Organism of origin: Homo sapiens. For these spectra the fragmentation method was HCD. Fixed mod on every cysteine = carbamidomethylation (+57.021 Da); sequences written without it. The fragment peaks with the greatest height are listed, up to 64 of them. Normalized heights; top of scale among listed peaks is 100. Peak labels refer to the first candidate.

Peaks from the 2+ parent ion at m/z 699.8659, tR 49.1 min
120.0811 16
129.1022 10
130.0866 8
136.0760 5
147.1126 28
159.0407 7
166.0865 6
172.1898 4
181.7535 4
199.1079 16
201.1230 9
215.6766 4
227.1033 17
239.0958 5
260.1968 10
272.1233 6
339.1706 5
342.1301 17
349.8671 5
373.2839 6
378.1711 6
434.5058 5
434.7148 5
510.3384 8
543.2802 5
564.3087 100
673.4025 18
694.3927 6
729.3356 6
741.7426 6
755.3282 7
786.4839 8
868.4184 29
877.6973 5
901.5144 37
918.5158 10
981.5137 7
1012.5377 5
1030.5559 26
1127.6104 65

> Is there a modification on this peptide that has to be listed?
Yes. Present: carbamylation on the N-terminus.

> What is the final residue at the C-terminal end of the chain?
It is lysine (K).

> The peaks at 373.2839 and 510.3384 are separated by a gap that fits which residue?
The spacing of 137.0545 matches histidine (H), whose residue mass is 137.0589.

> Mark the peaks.
564.3087 -> y9²⁺; 1127.6104 -> y9; 901.5144 -> y7; 147.1126 -> y1; 1030.5559 -> y8; 673.4025 -> y5; 227.1033 -> internal-PE; 342.1301 -> internal-PED; 199.1079 -> internal-PE-CO; 129.1022 -> y1-H2O; 260.1968 -> y2; 510.3384 -> y4; 786.4839 -> y6; 130.0866 -> y1-NH3; 159.0407 -> b1; 373.2839 -> y3; 272.1233 -> b2; 136.0760 -> Y immonium; 1012.5377 -> y8-H2O

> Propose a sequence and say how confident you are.
(+43.01)-DLPEDLYHLIK
Reliability: 0.99

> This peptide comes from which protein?
Small ribosomal subunit protein uS15 (RPS13, P62277), residues 83 to 93.

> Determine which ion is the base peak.
Peak m/z 564.3087 -> y9²⁺: the last 9 residues (PEDLYHLIK), charge 2+.

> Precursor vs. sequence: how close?
The theoretical m/z is 699.8668, which gives an error of -1.3 ppm.